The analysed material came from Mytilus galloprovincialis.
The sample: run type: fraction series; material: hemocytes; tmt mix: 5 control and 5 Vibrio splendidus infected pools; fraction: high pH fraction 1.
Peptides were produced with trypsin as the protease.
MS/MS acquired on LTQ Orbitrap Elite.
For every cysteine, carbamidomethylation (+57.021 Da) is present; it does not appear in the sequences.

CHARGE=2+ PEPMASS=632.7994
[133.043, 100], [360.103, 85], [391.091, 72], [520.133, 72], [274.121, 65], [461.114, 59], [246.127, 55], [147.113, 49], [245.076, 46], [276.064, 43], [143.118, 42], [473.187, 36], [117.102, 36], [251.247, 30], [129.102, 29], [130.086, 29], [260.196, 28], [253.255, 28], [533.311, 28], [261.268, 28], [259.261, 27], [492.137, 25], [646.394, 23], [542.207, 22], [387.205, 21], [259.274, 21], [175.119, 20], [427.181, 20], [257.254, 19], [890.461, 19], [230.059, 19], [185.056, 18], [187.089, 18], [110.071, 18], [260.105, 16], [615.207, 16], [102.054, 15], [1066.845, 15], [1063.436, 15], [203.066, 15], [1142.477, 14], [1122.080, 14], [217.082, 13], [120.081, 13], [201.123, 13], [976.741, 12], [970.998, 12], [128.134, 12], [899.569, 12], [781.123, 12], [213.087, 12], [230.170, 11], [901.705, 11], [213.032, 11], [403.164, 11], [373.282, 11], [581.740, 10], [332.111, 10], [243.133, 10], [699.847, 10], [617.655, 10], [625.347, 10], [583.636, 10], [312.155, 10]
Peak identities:
m/z 133.04: immonium C(cam)
m/z 147.11: y1
m/z 129.10: y1-H2O
m/z 130.09: y1-NH3
m/z 260.20: y2
m/z 533.31: y4
m/z 646.39: y5
m/z 890.46: y7
m/z 260.11: b2
m/z 102.05: immonium E
m/z 373.28: y3
Candidates:
#1 VCDDELCLIK: probable
Mods: only the fixed ones; Calculated mass: 1263.5839 Da; Matched intensity: 22%; Cleavages seen: 7 of 9; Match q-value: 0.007; From protein: T-complex protein 1 subunit alpha (MGAL_10B085441, A0A8B6DIG2); Location: 367-376; Species: Mytilus galloprovincialis; Measured neutral mass: 1263.584 Da; Order taken from the database: V1-C2, D4-E5